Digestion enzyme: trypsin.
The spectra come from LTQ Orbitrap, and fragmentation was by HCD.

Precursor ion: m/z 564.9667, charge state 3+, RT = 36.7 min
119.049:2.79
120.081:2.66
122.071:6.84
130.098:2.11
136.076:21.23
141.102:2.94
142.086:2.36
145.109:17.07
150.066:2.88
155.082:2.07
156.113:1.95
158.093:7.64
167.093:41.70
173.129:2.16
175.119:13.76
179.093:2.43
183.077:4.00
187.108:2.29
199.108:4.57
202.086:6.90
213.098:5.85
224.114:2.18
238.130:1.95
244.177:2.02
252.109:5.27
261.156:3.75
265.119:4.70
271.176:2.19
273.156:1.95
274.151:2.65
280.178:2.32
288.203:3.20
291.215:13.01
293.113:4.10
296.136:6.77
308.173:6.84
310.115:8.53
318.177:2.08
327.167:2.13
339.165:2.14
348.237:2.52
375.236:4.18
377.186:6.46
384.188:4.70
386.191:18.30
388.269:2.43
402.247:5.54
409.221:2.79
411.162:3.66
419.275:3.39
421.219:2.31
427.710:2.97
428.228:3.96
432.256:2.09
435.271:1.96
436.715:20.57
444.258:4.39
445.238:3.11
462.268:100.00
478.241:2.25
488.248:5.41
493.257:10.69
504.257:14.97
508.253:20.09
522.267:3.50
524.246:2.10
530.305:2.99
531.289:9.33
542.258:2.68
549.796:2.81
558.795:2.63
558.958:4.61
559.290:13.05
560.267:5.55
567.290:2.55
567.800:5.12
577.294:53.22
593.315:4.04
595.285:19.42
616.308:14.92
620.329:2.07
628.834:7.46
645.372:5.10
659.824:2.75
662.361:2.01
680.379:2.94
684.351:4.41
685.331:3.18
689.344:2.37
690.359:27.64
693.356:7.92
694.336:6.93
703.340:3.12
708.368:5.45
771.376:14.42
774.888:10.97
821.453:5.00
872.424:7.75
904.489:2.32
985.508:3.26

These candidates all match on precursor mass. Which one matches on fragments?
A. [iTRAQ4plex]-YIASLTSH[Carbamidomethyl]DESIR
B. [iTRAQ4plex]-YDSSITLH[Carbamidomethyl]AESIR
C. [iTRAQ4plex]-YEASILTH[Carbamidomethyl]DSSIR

[iTRAQ4plex]-YEASILTH[Carbamidomethyl]DSSIR, labeled C. The matched b and y ions number 7 for A, 7 for B and 24 for C.

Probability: 90%
Ions assigned: 175.12 -> y1 | 288.20 -> y2 | 375.24 -> y3 | 462.27 -> y4 | 577.29 -> y5 | 771.38 -> y6 | 386.19 -> y6(2+) | 872.42 -> y7 | 436.72 -> y7(2+) | 985.51 -> y8 | 493.26 -> y8(2+) | 549.80 -> y9(2+) | 593.32 -> y10(2+) | 628.83 -> y11(2+) | 693.36 -> y12(2+) | 308.17 -> b1 | 508.25 -> b3 | 595.29 -> b4 | 708.37 -> b5 | 821.45 -> b6 | 558.80 -> b8(2+) | 616.31 -> b9(2+) | 659.82 -> b10(2+) | 703.34 -> b11(2+) | 158.09 -> y1-NH3 | 271.18 -> y2-NH3 | 444.26 -> y4-H2O | 445.24 -> y4-NH3 | 560.27 -> y5-NH3 | 377.19 -> y6-H2O(2+) | 427.71 -> y7-H2O(2+) | 684.35 -> y12-H2O(2+) | 690.36 -> b5-H2O | 904.49 -> b7-H2O | 694.34 -> b11-H2O(2+) | 280.18 -> a1 | 409.22 -> a2 | 567.29 -> a4 | 680.38 -> a5 | 558.96 -> parent-H2O(3+) | 559.29 -> parent-NH3(3+) | 296.14 -> int. TH[Carbamidomethyl] | 310.12 -> int. H[Carbamidomethyl]D | 411.16 -> int. TH[Carbamidomethyl]D | 524.25 -> int. LTH[Carbamidomethyl]D | 136.08 -> imm(Y) | 145.11 -> whole tag